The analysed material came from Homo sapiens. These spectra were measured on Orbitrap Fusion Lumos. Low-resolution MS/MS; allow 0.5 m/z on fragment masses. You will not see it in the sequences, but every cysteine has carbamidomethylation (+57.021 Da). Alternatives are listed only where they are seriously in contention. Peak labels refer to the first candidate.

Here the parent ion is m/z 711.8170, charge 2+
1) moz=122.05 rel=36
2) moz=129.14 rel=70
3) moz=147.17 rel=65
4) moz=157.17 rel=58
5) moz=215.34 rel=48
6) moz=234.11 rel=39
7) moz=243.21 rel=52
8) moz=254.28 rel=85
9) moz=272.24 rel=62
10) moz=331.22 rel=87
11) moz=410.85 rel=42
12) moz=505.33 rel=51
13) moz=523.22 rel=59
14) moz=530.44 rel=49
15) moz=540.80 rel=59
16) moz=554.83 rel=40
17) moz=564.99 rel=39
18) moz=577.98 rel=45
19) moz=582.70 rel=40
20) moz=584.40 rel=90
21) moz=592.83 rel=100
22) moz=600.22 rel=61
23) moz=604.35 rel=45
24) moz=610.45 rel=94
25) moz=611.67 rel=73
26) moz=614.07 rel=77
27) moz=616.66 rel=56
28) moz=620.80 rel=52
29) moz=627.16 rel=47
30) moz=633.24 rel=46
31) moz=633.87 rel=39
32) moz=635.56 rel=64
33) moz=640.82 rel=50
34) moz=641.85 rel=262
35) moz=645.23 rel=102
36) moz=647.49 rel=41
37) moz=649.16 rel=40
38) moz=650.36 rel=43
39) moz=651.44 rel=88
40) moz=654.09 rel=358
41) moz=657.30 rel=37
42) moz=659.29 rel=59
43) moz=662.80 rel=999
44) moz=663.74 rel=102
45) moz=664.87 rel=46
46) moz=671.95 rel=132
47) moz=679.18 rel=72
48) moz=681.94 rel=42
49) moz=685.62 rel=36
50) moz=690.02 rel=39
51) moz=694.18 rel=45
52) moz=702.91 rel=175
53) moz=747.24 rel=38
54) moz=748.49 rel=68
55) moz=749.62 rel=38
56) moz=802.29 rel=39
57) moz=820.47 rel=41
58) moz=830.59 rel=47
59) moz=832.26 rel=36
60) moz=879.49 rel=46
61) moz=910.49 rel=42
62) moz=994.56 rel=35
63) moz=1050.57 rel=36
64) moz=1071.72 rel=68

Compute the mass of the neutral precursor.
Applying (m/z − 1.00728) × 2 yields 1421.619 Da.

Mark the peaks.
* 147.17 = y1 +K
* 234.11 = y2 +S
* 331.22 = y3 +P
* 505.33 = y5 +SS
* 802.29 = y8 +PAE
* 254.28 = b2 +RP
* 1071.72 = y11-H3PO4
* 523.22 = b5-H3PO4
* 604.35 = b5-NH3
* 820.47 = b8-H3PO4
* 994.56 = b10-H3PO4
* 662.80 = prec-H3PO4^2
* 702.91 = prec-H2O^2

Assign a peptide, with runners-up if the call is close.
RPES(ph)APAESSPSK
Reliability: 98%